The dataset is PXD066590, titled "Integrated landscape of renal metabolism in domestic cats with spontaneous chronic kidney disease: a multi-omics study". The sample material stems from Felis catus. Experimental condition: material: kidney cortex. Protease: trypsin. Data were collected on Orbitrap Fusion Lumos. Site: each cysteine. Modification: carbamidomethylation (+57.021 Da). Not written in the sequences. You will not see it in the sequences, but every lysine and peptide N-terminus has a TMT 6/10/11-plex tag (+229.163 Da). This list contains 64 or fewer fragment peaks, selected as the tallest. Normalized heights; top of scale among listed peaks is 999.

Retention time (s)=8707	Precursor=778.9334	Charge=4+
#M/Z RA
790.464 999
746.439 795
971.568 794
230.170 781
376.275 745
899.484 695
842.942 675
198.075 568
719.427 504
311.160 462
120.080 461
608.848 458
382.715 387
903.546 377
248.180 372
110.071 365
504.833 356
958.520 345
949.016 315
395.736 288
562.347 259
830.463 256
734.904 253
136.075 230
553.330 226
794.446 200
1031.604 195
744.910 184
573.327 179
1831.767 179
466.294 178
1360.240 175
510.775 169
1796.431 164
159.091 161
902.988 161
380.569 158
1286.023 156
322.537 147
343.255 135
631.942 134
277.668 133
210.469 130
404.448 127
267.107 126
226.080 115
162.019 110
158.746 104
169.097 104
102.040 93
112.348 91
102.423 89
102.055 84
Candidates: {"QTFLALQNAVLSEETDDFKQK": "secure, 99%"}
PTMs: only the fixed ones; Intensity explained: 42%; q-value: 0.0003
Peak assignments: b5 at 790.46 | whole tag at 230.17 | y1 at 376.28 | y11^2+ at 899.48 | y10^2+ at 842.94 | b4 at 719.43 | Imm-F at 120.08 | b6 at 903.55 | y4^2+ at 504.83 | y12^2+ at 949.02 | y5^2+ at 562.35 | y8^2+ at 734.90 | b7 at 1031.60 | Imm-E at 102.06